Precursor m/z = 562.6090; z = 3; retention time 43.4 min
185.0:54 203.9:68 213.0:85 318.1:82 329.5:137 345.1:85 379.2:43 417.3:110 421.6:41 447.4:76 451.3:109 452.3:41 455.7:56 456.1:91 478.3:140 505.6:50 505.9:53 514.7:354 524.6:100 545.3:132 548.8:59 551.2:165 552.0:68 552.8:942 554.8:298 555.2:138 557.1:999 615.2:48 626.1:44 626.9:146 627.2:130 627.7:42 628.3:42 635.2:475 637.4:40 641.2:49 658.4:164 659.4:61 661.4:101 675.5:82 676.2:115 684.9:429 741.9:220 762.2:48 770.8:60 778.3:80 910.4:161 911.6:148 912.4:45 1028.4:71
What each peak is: 318.1 = y3, 417.3 = y4, 451.3 = y8++ or b4-NH3, 505.9 = b9-H2O++, 514.7 = b9++, 545.3 = y5, 551.2 = b5-H2O or y10-NH3++, 635.2 = b11++, 658.4 = y6, 659.4 = y6 isotope, 684.9 = b12++, 741.9 = b13++, 1028.4 = b9
Proposed peptide: RVPDTSENEIQVNGK
Est. probability: 99%
PTMs: none
Monoisotopic mass: 1684.8380 Da
Intensity explained: 33%
Protein: Electron transfer flavoprotein alpha/beta-subunit (dsmv_3830, S7U393)
Neutral mass: 1684.805 Da
Residues the ladder does not order: R1-E9, G14-K15

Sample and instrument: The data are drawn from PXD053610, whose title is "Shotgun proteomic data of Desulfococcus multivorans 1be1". This one is from Desulfococcus multivorans DSM 2059. Recorded for this sample: strain: 1be1 (DSM 2059); material: cells; extract: whole-cell lysate, tryptic digest (soluble proteins, shotgun). Proteins were digested with trypsin. Instrument for these spectra: Bruker Daltonics amaZon series. The fragment scans are low resolution (about ±0.5 m/z).